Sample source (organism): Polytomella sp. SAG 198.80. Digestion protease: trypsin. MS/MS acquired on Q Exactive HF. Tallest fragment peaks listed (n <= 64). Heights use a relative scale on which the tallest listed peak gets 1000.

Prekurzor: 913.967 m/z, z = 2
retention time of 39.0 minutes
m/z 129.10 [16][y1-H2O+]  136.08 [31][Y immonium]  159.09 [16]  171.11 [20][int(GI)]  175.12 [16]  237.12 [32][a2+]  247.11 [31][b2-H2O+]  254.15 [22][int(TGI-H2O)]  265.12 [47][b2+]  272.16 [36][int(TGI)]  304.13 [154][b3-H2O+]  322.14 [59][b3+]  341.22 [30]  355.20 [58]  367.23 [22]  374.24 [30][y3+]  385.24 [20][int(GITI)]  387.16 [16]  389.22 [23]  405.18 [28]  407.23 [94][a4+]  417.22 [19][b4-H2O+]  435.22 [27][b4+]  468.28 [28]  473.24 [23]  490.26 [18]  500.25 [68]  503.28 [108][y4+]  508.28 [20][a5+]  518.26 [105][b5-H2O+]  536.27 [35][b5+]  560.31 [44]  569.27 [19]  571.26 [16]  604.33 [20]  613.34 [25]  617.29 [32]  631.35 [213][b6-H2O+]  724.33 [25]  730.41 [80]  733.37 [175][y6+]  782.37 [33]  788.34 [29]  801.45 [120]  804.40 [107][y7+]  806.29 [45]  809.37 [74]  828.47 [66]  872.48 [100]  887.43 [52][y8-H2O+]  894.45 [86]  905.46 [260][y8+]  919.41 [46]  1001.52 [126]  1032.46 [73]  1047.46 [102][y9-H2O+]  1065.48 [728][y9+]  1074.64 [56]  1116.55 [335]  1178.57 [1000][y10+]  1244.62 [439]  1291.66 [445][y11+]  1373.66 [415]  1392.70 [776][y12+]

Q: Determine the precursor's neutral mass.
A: Applying (m/z − 1.00728) × 2 yields 1825.919 Da.

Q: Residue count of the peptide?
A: 16 amino acid residues.

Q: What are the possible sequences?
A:
  YTGITILC[+57.0215]TATEENIK [very high, 99%]

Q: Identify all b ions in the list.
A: b2, b3, b4 and b5.

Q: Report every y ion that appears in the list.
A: y3, y4, y6, y7, y8, y9, y10, y11 and y12.